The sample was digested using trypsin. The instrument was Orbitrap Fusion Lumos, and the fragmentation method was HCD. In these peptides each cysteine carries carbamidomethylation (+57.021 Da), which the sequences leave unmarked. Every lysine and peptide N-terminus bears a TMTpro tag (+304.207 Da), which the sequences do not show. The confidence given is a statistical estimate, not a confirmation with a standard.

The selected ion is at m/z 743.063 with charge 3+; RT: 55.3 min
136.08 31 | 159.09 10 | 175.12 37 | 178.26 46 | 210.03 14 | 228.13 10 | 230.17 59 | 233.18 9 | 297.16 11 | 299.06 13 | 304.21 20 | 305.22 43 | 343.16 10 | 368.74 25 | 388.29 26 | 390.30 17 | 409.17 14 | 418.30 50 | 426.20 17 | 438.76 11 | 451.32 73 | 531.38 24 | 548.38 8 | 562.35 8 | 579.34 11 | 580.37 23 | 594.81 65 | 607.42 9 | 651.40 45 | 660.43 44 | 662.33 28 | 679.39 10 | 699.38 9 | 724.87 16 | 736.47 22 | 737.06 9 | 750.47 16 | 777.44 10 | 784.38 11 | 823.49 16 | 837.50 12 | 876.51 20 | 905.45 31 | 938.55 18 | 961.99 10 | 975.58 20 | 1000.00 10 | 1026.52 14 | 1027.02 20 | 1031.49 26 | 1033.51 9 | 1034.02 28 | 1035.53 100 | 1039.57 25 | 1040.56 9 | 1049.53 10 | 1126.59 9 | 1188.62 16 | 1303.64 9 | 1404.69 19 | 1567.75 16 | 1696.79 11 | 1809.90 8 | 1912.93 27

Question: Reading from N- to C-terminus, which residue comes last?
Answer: Arginine [R].

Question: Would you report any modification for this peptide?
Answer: No modification to report.

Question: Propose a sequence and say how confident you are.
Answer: LLEYTDSSYDEKR
P(correct): 99%

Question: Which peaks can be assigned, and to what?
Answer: 136.08 (Imm-Y), 175.12 (y1), 304.21 (y2++), 305.22 (tag ion), 368.74 (y3++), 390.30 (a1), 418.30 (b1), 531.38 (b2), 594.81 (y7++), 607.42 (y2), 660.43 (b3), 736.47 (y3), 737.06 (prec-H2O+++), 784.38 (y10++), 823.49 (b4), 905.45 (y12++), 1039.57 (b6), 1126.59 (b7), 1188.62 (y7), 1303.64 (y8), 1404.69 (y9), 1567.75 (y10), 1696.79 (y11), 1809.90 (y12)

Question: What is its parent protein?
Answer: Glutathione S-transferase Mu 1 (Gstm1, P10649), residues 20 to 32.